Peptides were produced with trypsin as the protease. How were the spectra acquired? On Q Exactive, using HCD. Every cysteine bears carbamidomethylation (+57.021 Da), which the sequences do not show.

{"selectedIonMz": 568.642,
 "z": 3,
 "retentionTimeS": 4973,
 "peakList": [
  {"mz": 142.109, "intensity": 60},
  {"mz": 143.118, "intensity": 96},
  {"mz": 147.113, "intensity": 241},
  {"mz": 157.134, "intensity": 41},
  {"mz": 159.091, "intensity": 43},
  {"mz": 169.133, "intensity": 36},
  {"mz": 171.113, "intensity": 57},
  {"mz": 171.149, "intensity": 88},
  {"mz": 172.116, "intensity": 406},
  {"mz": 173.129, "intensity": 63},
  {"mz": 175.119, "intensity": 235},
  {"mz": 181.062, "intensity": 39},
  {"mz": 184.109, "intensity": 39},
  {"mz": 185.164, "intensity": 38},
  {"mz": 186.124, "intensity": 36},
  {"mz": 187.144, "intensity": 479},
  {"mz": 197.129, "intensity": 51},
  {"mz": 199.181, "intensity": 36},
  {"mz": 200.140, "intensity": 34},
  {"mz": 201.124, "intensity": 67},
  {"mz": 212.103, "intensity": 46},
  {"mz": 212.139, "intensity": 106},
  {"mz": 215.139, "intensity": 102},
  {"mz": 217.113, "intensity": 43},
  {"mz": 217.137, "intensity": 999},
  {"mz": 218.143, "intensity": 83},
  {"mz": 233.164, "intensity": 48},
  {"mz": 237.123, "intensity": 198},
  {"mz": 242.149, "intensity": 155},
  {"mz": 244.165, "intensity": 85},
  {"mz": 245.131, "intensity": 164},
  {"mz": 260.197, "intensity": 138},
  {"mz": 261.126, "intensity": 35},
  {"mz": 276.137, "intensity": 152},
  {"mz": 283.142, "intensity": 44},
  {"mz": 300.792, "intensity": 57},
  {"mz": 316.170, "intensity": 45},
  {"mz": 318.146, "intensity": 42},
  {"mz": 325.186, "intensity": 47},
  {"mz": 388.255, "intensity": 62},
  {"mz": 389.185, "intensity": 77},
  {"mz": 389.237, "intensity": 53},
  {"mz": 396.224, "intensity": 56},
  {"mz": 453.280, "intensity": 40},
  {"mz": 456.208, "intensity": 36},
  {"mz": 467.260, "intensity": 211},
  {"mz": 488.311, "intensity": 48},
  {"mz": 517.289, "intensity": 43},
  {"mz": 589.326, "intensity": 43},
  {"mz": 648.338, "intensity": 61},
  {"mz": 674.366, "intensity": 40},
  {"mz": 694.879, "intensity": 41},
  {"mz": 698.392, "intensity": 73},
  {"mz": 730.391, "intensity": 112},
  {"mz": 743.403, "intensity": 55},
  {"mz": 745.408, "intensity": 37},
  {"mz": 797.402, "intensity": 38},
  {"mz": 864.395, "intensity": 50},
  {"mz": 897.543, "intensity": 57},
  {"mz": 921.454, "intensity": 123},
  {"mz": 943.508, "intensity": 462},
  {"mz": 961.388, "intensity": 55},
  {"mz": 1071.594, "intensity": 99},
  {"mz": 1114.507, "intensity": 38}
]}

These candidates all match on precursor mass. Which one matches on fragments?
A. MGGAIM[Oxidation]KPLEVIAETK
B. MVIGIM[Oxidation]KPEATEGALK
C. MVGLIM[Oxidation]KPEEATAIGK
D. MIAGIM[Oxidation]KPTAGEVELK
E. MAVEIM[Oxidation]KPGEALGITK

D fits best. Matches among the b and y ions: 1 for A, 4 for B, 2 for C, 12 for D and 1 for E.

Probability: 99%
Ion assignments: y1 147.113, a2 217.137, internal IAG 242.149, b2 245.131, y2 260.197, b3 316.170, internal GIM[Oxidation] 318.146, internal AGIM[Oxidation] 389.185, y3 389.237, internal PTAGE 456.208, y4 488.311, y6 674.366, y13++ 694.879, y14-CH4SO++ 698.392, y14++ 730.391, b7-H2O 743.403, y7 745.408, y9 943.508, y10 1071.594